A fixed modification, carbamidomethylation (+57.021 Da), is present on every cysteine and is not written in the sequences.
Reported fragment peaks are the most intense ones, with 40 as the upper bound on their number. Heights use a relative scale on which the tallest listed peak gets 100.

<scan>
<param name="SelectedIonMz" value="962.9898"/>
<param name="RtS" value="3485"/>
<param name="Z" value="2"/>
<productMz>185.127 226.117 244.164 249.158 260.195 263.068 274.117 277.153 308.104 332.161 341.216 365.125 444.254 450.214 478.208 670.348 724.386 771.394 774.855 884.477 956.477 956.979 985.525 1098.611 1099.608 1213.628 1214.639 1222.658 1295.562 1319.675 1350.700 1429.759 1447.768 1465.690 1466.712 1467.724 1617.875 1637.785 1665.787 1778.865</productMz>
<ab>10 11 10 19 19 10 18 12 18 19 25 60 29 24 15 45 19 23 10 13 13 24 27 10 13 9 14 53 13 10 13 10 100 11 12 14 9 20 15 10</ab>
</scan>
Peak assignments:
* 226.117 = int. PQ
* 260.195 = y2
* 308.104 = b2
* 365.125 = b3
* 450.214 = a4
* 478.208 = b4
* 724.386 = y14²⁺
* 1222.658 = y12
* 1295.562 = b12
* 1429.759 = y14-H2O
* 1447.768 = y14
* 1617.875 = y16
* 1637.785 = a16
* 1665.787 = b16
* 1778.865 = b17
Top hit: FCGLPQPSTVGELGTVLK with a sodium ion in place of a proton (+21.982 Da); the site is not settled (90%)
Source protein: Myeloperoxidase (Mpo, P11247) | Protein positions: 579-596 | Species: Mus musculus | Measured neutral mass: 1923.965 Da

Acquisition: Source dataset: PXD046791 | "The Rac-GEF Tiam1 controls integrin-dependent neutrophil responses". Sampled organism(s): Mus musculus. The sample: material: neutrophils; treatment: fMLP; bait GST-Rac1-G15A; extract: GST-Rac1-G15A pull-down, high-pH reversed-phase fractions. Digestion protease: trypsin. Acquired on Orbitrap Fusion Lumos with HCD.